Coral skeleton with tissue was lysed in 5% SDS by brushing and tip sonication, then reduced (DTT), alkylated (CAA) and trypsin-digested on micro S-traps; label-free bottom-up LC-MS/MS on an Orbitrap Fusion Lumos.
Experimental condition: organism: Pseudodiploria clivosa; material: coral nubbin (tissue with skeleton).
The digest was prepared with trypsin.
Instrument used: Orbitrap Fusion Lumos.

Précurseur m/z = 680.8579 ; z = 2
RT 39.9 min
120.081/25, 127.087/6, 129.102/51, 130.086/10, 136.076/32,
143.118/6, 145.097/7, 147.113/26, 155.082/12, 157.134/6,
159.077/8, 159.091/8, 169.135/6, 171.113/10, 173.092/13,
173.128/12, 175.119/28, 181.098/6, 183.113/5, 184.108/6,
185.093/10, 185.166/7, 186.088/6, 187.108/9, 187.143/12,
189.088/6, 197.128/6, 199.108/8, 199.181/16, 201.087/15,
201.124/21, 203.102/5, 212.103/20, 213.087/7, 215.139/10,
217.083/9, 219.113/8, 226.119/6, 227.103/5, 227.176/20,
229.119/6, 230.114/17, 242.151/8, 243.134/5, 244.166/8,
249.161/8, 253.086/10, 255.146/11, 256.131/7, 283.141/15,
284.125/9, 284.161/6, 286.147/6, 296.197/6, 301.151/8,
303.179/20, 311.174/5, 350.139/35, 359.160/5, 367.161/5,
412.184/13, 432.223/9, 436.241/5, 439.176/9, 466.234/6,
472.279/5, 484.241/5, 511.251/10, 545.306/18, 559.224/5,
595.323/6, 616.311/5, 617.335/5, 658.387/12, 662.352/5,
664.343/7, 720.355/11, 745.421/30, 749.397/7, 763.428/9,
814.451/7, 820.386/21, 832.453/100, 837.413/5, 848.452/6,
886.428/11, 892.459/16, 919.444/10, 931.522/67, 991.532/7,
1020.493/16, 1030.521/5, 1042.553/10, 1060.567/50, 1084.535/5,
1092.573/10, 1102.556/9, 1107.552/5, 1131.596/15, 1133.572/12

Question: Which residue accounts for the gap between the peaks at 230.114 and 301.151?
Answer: The residue mass of alanine (A) is 71.037, which matches the gap of 71.037.

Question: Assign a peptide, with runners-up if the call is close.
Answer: AGTAEVSSILEQR
Confidence: very high
Other contenders: none close

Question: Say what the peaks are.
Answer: 175.119 [y1], 212.103 [b3-18], 230.114 [b3], 283.141 [b4-18], 286.147 [y2-17], 301.151 [b4], 303.179 [y2], 412.184 [b5-18], 432.223 [y3], 511.251 [b6-18], 545.306 [y4], 658.387 [y5], 745.421 [y6], 814.451 [y7-18], 832.453 [y7], 931.522 [y8], 1042.553 [y9-18], 1060.567 [y9], 1131.596 [y10]

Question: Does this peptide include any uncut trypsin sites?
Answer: There are none.

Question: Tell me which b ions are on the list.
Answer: b3 and b4.